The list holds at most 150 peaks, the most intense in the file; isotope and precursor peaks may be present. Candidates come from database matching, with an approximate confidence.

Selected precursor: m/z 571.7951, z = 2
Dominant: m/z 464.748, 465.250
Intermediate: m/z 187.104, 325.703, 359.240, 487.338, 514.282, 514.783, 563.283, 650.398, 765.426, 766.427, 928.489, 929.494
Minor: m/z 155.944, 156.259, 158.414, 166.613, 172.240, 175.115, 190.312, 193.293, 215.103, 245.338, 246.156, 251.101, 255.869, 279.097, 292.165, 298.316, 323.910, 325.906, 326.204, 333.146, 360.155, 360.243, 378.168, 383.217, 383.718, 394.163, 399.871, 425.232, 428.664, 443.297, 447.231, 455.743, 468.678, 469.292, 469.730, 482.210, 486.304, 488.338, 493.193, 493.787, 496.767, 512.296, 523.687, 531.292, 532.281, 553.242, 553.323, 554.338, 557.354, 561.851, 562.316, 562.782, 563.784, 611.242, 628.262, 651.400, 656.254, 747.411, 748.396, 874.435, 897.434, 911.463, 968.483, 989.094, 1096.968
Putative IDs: {"DVYDYKIAR": 0.99}
Modifications: none; Mass error: -1.0 ppm; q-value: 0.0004; Protein match: RNA polymerase II-associated factor 1 homolog (PAF1, Q8N7H5); Residues: 285-293; Protein's organism: Homo sapiens; Observed mass: 1141.576 Da; Stretches of unproven order: A8-R9
Labelled peaks:
  215.103 b2
  246.156 y2
  251.101 int YD-CO
  279.097 int YD
  292.165 int YK
  325.703 y5++
  326.204 y5++ 13C
  359.240 y3
  360.155 b3-H2O
  360.243 y3 13C
  378.168 b3
  383.217 y6++
  383.718 y6++ 13C
  455.743 y7-H2O++
  464.748 y7++
  465.250 y7++ 13C
  487.338 y4
  488.338 y4 13C
  493.193 b4
  514.282 y8++
  514.783 y8++ 13C
  563.283 prec-NH3++
  563.784 prec-NH3++ 13C
  628.262 a5
  650.398 y5
  651.400 y5 13C
  656.254 b5
  747.411 y6-H2O
  748.396 y6-NH3
  765.426 y6
  766.427 y6 13C
  897.434 b7
  911.463 y7-NH3
  928.489 y7
  929.494 y7 13C

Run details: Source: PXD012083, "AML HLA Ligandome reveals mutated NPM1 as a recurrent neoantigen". Sampled organism(s): Homo sapiens. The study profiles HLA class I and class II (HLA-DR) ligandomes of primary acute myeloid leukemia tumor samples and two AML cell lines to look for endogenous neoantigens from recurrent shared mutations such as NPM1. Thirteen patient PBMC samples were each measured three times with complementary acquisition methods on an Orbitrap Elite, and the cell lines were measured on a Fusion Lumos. Undigested sample; no protease applied. For these spectra the fragmentation method was CID.